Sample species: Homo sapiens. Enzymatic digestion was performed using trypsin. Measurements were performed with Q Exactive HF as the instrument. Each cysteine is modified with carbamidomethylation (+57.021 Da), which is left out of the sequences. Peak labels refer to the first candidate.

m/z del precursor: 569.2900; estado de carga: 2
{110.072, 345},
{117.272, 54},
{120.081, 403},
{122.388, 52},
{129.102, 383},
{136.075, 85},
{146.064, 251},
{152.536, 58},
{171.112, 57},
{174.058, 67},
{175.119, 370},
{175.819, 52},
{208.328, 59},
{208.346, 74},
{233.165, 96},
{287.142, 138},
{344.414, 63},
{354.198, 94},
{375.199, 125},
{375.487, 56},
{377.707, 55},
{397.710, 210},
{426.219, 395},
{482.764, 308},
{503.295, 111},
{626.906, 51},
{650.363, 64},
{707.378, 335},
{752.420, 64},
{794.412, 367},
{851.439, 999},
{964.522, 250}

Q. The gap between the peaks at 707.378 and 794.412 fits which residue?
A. The spacing of 87.034 matches serine (S), whose residue mass is 87.032.

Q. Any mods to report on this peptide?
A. Yes. To report: acetylation on the N-terminus.

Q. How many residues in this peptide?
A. 10 residues in total.

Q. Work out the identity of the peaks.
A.
ion	m/z
y1 +R	175.119
y3 +AE	375.199
y4 +K	503.295
y5 +F	650.363
y6 +G	707.378
y6²⁺	354.198
y7 +S	794.412
y7²⁺	397.710
y8 +G	851.439
y8²⁺	426.219
y9 +L	964.522
y9²⁺	482.764
b1 +[Acetyl]-M	174.058
b2 +L	287.142
a1	146.064
int. LG	171.112
imm F	120.081

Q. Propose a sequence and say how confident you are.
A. [Acetyl]-MLGSGFKAER
Match confidence: secure

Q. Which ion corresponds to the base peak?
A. The peak at m/z 851.439 comes from y8, that is, the last 8 residues (GSGFKAER), charge 1+.

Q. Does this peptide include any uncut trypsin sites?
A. It contains 1, located after K7.

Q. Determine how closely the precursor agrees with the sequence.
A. That is an error of +0.5 ppm, since the calculated m/z is 569.2897.

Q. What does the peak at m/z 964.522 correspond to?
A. Ion y9 is the peak at m/z 964.522: the last 9 residues (LGSGFKAER), charge 1+.